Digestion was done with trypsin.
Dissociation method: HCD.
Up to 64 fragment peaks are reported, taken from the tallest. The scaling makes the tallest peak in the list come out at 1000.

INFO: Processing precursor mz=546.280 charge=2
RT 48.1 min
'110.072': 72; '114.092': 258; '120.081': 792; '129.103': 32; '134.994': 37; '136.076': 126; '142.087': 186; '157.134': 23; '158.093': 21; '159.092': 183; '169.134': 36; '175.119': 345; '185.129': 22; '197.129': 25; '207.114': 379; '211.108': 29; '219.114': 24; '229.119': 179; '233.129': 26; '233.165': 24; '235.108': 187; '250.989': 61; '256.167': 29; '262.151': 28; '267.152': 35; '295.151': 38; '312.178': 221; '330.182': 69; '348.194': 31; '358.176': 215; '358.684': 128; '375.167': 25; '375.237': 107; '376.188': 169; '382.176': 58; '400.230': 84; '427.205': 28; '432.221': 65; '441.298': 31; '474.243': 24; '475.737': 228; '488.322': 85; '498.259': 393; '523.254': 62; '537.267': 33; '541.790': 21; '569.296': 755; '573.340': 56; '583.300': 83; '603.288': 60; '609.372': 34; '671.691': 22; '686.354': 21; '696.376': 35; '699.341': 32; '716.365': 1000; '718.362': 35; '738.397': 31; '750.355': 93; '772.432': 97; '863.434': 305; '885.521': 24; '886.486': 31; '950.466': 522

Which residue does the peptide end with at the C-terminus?
That is arginine (R).

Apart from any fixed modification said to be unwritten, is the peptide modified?
Yes. Present: acetylation on the N-terminus.

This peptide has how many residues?
The peptide has 8 residues.

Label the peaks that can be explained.
110.072 -> imm H; 114.092 -> a(1); 120.081 -> imm F; 142.087 -> b(1); 158.093 -> y(1)-17; 159.092 -> imm W; 175.119 -> y(1); 207.114 -> int SF-28; 211.108 -> b(2)-18; 219.114 -> int FA; 229.119 -> b(2); 235.108 -> int SF; 295.151 -> y(2)-17; 312.178 -> y(2); 348.194 -> a(3); 358.176 -> b(3)-18; 358.684 -> y(5)^2+; 376.188 -> b(3); 382.176 -> int SFF; 432.221 -> y(6)^2+; 475.737 -> y(7)^2+; 498.259 -> y(3); 523.254 -> b(4); 537.267 -> precursor-18^2+; 569.296 -> y(4); 699.341 -> y(5)-17; 716.365 -> y(5); 863.434 -> y(6); 950.466 -> y(7)

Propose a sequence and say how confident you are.
[Acetyl]-VSFFAWHR
Confidence: 90%
Probably mixed in: PYNWPVWLGVHDR/3 at m/z 546.94, with 375.167 -> b(3); 427.205 -> y(3); 583.300 -> y(5); 696.376 -> y(6)